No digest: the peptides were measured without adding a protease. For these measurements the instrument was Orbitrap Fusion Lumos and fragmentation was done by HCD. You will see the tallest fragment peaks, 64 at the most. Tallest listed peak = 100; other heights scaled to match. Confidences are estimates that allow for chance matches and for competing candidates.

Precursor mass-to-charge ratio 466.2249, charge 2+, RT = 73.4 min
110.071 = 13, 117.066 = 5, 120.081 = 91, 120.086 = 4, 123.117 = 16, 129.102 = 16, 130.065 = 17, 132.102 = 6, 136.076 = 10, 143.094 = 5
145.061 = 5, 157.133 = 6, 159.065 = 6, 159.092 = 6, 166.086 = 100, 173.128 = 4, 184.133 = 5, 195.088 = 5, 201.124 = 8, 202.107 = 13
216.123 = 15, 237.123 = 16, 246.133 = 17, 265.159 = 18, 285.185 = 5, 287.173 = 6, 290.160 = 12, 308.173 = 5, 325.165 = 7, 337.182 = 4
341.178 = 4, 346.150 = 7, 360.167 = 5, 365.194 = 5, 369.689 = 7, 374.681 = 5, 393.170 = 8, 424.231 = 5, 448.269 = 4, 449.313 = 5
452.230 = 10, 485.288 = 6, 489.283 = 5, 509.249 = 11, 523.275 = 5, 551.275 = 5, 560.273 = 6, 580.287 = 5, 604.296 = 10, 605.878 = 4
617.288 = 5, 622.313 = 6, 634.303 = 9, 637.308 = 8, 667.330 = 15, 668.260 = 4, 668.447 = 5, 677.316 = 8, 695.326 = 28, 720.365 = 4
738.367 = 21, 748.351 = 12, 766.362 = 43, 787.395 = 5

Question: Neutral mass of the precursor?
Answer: With 1.00728 as the proton mass, (m/z − 1.00728) × 2 = 930.435 Da.

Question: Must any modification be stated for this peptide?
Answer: None.

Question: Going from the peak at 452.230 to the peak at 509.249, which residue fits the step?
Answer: That is a gap of 57.019, so it matches glycine (G) (residue mass 57.021).

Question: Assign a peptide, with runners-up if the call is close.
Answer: GSGLHGWAF, probability 0.99

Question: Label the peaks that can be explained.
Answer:
- 110.071: H immonium
- 117.066: a2
- 120.081: F immonium
- 145.061: b2
- 159.092: W immonium
- 166.086: y1
- 195.088: int. HG
- 237.123: y2
- 308.173: int. GLH
- 365.194: int. GLHG
- 374.681: b8-H2O++
- 424.231: a5
- 452.230: b5
- 509.249: b6
- 617.288: y5
- 667.330: a7
- 677.316: b7-H2O
- 695.326: b7
- 738.367: a8
- 748.351: b8-H2O
- 766.362: b8
- 787.395: y7

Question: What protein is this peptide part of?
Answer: Elongation factor 2 (EEF2, P13639), residues 215 to 223.

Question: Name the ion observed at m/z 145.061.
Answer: Ion: b2. m/z: 145.061. Corresponds to the first 2 residues (GS), charge 1+.